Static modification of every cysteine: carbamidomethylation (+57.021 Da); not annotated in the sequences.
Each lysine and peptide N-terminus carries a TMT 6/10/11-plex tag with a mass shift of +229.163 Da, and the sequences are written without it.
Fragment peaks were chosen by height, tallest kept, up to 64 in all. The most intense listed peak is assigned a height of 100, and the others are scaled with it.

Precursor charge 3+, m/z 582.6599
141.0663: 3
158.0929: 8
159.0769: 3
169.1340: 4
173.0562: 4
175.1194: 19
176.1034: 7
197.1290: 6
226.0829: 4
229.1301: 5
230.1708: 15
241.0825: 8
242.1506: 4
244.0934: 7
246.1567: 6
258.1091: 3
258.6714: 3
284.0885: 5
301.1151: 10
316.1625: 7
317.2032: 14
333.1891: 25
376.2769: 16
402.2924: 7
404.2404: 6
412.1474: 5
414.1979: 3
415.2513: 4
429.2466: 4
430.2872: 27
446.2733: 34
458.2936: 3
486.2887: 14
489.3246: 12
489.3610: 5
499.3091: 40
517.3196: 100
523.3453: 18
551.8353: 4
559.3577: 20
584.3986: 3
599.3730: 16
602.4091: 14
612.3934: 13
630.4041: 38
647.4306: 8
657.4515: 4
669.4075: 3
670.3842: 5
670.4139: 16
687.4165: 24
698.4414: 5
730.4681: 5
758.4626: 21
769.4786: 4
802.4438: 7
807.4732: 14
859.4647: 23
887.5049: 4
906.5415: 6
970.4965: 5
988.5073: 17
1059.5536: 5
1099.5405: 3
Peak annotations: {"175.1194": "y1 +R", "246.1567": "y2 +A", "333.1891": "y3 +S", "446.2733": "y4 +L", "559.3577": "y5 +L", "687.4165": "y6 +Q", "802.4438": "y7 +D", "859.4647": "y8 +G", "988.5073": "y9 +E", "317.2032": "b1 +S", "430.2872": "b2 +L", "517.3196": "b3 +S", "630.4041": "b4 +L", "758.4626": "b5 +Q", "887.5049": "b6 +E", "1059.5536": "b8 +GD", "158.0929": "y1-NH3", "229.1301": "y2-NH3", "316.1625": "y3-NH3", "429.2466": "y4-NH3", "669.4075": "y6-H2O", "670.3842": "y6-NH3", "970.4965": "y9-H2O", "1099.5405": "y10-NH3", "499.3091": "b3-H2O", "612.3934": "b4-H2O", "402.2924": "a2", "489.3246": "a3", "602.4091": "a4", "730.4681": "a5", "141.0663": "internal-SA-H2O", "159.0769": "internal-SA", "173.0562": "internal-GD", "242.1506": "internal-LQ", "244.0934": "internal-DQ", "258.1091": "internal-QE", "301.1151": "internal-GDQ", "414.1979": "internal-GDQL", "230.1708": "whole tag"}
Top hit: SLSLQEGDQLLSAR (confident, 99%)
PTMs: only the fixed ones; Monoisotopic mass: 1744.9522 Da; Precursor mass error: +3.2 ppm; Bond coverage: 13 of 13; Source protein: Periaxin (Prx, O55103); Location: 56-69; Taxon: Mus musculus

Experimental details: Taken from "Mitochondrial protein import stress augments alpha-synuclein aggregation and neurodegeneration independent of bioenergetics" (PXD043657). Sampled organism(s): Mus musculus. Experimental condition: material: spinal cord, Triton X-100 insoluble fraction; extract: 0.5% Triton X-100 insoluble fraction. The peptides come from proteins digested with trypsin. The spectra were recorded on Orbitrap Fusion Lumos.